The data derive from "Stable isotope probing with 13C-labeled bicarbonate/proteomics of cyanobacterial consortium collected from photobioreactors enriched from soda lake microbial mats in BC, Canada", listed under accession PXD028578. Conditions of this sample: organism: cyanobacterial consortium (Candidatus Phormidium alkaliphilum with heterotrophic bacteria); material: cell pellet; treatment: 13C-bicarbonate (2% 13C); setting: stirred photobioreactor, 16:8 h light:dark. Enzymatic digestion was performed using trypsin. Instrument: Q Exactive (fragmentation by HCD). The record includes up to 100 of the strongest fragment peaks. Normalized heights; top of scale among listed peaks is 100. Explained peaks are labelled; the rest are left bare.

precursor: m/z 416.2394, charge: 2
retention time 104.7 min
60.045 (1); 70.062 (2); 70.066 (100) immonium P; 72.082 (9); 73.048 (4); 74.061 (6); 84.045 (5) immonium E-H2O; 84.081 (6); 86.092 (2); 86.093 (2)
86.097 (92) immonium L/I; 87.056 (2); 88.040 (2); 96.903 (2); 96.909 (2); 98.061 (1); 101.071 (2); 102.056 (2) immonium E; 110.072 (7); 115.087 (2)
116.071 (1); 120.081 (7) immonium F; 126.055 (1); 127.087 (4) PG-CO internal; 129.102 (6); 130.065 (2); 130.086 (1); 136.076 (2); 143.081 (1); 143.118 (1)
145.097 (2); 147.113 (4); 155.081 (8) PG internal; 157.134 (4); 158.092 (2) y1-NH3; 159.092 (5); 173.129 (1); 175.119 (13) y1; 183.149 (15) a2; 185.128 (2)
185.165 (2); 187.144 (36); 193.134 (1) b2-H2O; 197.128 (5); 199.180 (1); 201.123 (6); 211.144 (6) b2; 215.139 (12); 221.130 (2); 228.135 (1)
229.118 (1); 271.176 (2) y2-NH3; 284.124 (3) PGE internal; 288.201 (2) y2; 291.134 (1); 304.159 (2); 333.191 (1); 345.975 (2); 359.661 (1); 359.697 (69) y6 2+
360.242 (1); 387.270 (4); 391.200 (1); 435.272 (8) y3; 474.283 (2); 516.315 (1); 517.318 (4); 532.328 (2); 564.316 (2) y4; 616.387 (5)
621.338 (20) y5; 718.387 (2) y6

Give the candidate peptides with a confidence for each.
LPGEFLR
Estimated probability: 99%